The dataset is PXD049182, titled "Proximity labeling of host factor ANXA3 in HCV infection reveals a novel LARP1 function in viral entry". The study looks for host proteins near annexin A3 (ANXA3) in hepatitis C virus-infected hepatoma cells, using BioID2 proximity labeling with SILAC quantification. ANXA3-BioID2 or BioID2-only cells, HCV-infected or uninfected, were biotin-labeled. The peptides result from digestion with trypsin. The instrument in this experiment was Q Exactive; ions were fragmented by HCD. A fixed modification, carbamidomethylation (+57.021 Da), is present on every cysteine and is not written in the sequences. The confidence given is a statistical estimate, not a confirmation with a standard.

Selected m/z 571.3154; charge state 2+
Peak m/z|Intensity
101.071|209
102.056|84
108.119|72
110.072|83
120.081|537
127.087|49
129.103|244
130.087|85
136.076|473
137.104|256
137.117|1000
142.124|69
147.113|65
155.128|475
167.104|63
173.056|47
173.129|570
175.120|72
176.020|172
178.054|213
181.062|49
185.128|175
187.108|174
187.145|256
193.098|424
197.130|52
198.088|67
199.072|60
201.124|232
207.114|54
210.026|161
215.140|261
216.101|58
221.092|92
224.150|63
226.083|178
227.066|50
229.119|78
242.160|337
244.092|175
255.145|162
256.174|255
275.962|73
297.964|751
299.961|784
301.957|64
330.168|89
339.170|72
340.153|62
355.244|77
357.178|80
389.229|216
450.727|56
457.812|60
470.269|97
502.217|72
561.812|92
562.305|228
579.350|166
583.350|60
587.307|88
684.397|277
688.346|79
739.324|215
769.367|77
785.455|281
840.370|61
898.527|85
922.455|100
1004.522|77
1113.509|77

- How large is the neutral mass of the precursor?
  Take the m/z, subtract 1.00728, multiply what remains by 2, and you get 1140.616 Da.

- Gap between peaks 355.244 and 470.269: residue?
  A gap of 115.025 fits aspartate (D), residue mass 115.027.

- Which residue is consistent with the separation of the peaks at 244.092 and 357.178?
  For a gap of 113.086, the match is leucine or isoleucine (L/I), with residue mass 113.084.

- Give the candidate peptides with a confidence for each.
  QDLTTLDVTK(+8) (confidence 0.99)

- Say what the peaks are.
  * 101.071 = a1
* 137.117 = y1-H2O
* 155.128 = y1
* 216.101 = a2
* 226.083 = b2-H2O
* 227.066 = b2-NH3
* 244.092 = b2
* 256.174 = y2
* 330.168 = int. DLT
* 339.170 = b3-H2O
* 340.153 = b3-NH3
* 355.244 = y3
* 357.178 = b3
* 470.269 = y4
* 562.305 = precursor-H2O 2+
* 583.350 = y5
* 684.397 = y6
* 769.367 = b7-H2O
* 785.455 = y7
* 898.527 = y8

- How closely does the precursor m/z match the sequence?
  The calculated m/z comes out at 571.3132, for an error of +3.9 ppm.

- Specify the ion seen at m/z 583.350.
  m/z 583.350 is y5: the last 5 residues (LDVTK), charge 1+.

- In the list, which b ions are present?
  b2 and b3.